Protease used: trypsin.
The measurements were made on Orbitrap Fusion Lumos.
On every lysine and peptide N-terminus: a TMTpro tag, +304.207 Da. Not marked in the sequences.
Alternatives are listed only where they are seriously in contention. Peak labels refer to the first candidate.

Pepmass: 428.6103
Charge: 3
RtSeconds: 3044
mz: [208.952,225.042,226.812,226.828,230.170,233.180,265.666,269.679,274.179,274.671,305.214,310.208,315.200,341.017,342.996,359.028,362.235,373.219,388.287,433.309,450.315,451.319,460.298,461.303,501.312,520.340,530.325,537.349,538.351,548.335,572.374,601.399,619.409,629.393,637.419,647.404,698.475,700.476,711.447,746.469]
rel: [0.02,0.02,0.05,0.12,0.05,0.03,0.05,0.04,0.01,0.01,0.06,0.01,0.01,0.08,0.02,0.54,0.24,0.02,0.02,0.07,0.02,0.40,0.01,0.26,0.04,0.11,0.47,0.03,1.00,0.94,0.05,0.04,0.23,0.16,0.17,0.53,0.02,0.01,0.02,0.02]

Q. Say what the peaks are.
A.
269.679	y2++
305.214	whole tag
310.208	y3-H2O++
362.235	b1
433.309	a2
451.319	y1
461.303	b2
520.340	a3
530.325	b3-H2O
538.351	y2
548.335	b3
619.409	y3-H2O
629.393	b4-H2O
637.419	y3
647.404	b4
746.469	b5

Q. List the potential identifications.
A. GVSVVSK
Reliability: 99%
Competing matches: none in contention

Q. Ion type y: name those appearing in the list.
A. y1, y2 and y3.

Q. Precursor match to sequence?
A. Taking 428.6108 as the calculated m/z, the error equals -1.2 ppm.